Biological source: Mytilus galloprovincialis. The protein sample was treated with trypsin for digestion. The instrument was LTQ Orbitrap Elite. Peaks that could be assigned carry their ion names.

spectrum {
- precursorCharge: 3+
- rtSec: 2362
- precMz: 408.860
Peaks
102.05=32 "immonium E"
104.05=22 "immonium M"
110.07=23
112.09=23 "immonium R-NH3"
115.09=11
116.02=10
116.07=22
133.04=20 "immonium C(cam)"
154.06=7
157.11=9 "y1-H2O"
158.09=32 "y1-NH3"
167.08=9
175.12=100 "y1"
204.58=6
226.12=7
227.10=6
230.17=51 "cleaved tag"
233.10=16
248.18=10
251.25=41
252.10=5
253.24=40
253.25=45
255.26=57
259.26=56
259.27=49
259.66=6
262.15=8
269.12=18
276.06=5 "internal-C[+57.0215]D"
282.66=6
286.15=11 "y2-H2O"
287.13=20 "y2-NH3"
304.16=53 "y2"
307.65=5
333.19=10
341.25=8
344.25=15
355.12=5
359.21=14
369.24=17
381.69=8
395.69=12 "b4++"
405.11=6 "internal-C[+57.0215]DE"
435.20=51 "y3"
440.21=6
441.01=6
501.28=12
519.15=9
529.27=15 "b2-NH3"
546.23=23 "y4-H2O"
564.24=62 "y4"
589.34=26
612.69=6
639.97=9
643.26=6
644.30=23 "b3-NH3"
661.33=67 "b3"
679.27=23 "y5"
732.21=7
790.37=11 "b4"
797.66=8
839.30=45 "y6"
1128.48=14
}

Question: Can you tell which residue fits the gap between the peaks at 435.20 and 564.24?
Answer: With a residue mass of 129.04, glutamate (E) matches the gap of 129.04.

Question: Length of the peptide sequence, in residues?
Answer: 7 residues long.

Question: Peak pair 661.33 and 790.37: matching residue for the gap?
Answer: With a residue mass of 129.04, glutamate (E) matches the gap of 129.04.

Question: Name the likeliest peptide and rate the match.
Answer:
1. [+229.1629]-RC[+57.0215]DEMER | 99%

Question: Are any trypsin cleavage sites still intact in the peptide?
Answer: 1; cleavage was missed after R1.